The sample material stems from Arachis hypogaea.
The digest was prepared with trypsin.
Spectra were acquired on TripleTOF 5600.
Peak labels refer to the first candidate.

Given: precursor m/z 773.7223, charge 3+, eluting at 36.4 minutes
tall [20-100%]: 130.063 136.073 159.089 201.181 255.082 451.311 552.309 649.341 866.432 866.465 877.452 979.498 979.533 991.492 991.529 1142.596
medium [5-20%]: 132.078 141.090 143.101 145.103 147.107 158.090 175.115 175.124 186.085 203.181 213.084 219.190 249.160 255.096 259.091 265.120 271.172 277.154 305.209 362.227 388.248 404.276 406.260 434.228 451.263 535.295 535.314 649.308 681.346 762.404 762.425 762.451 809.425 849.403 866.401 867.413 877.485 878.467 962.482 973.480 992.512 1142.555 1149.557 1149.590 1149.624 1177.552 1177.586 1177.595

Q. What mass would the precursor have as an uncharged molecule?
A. The calculation (m/z − 1.00728) × 3 returns 2318.145 Da.

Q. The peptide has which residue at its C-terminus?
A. It is arginine (R).

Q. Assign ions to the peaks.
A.
175.115,y(1)
451.263,y(3)
552.309,y(4)
681.346,y(5)
809.425,y(6)
866.432,y(7)
979.533,y(8)
1142.596,y(9)
406.260,b(1)
535.295,b(2)
649.341,b(3)
762.425,b(4)
877.452,b(5)
991.492,b(6)
1177.586,b(7)
158.090,y(1)-NH3
271.172,y(2)-NH3
849.403,y(7)-NH3
962.482,y(8)-NH3
973.480,b(6)-H2O
186.085,int. GQ
249.160,int. YL-CO
277.154,int. YL
136.073,Imm-Y
159.089,Imm-W
305.209,cleaved tag

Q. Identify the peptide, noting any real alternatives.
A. (itraq8)-TENLDNWYLGQETYIR
Posterior probability: 99%

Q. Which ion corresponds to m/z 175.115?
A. m/z 175.115 is labelled y(1), which refers to the last residue (R), charge 1+.

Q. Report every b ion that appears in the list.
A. b1, b2, b3, b4, b5, b6 and b7.